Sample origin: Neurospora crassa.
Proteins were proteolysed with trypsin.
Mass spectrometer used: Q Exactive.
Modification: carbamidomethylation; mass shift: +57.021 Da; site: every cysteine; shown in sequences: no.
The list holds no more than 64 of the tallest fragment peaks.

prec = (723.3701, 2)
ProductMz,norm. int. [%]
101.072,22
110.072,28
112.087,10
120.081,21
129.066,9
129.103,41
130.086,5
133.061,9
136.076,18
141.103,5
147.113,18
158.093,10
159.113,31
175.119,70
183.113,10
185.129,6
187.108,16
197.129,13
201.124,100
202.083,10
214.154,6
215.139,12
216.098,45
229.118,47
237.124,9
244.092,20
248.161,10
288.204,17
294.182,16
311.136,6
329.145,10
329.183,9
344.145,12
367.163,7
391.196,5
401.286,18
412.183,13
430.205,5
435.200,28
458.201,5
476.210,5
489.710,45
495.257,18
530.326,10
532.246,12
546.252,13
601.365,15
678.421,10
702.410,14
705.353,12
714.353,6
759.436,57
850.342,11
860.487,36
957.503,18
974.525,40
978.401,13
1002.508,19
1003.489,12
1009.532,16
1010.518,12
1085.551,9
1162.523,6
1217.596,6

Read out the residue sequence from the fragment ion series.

The uncharged mass of the precursor at m/z 723.3701 (2+) is 1444.726 Da.

Beginning at water plus a proton (19.018), read the y ions from the C-terminus:
y1 175.119: +156.101 = R
y2 288.204: +113.085 = L/I
y3 401.286: +113.082 = L/I
y4 530.326: +129.040 = E
y5 601.365: +71.039 = A
y6 702.410: +101.045 = T
y7 759.436: +57.026 = G
y8 860.487: +101.051 = T
y9 974.525: +114.038 = N
From the final y ion to the full peptide (MH+): 471.21 = an unassigned stretch

From a start of one proton (1.007), the b ions read from the N-terminal end:
b2 229.118: +228.111 = a gap, perhaps D + L/I, or E + V, or M + P
b3 344.145: +115.027 = D

b 344.145 plus y 974.525 differs from the neutral mass plus two protons by 128.07 = Q

That gives <228.111>DQNTGTAELLR; these steps do not settle the rest. I and L are not distinguished.

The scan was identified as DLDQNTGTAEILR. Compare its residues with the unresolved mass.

Gap 228.111 -> DL (228.111)
Calculated mass 1444.716 Da; observed 1444.726 Da.

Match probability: 90%
Ions assigned: 175.119: y1, 288.204: y2, 401.286: y3, 530.326: y4, 601.365: y5, 702.410: y6, 759.436: y7, 860.487: y8, 974.525: y9, 229.118: b2, 344.145: b3, 158.093: y1-NH3, 957.503: y9-NH3, 1085.551: y10-NH3, 201.124: a2, 714.353: p-H2O++, 216.098: NT internal, 244.092: DQ internal, 101.072: imm Q, 112.087: imm R-NH3